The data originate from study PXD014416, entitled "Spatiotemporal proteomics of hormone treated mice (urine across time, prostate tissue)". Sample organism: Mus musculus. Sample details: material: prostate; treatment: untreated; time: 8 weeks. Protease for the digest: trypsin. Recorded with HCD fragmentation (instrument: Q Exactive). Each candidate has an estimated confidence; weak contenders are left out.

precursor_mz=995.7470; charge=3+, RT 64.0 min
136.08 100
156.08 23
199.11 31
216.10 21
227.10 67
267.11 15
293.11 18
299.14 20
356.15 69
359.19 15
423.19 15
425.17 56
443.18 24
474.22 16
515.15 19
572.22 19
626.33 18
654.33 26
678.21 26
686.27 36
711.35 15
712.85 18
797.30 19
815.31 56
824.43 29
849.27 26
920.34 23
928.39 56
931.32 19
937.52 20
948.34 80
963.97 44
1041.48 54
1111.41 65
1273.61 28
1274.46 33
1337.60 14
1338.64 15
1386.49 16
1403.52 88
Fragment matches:
136.08 imm Y
156.08 y1
199.11 EP-CO internal
227.10 EP internal
267.11 y2-NH3
293.11 YE internal
356.15 EPE internal
443.18 PEES internal
515.15 b4
572.22 y4
678.21 b5
686.27 y5
797.30 y6-H2O
815.31 y6
849.27 b7
928.39 y7
931.32 b8-NH3
948.34 b8
1041.48 y8
1111.41 b9
1274.46 b10
1386.49 b11-NH3
1403.52 b11
Proposed sequence: C(cam)GC(cam)HYNGVYYEPEESVLIENC(cam)QQH
Probability: 0.99
Elemental formula: C126H181N35O44S3 | Calculated mass: 2984.2164 Da | Share of listed intensity explained: 71% | Protein match: Mucin-2 (Fcgbpl1, E9PVG8) | Taxon: Mus musculus | Termini: one end was not made by the enzyme | Residues whose order the peaks leave open: C1-H4, N6-G7, P12-V16, C21-Q23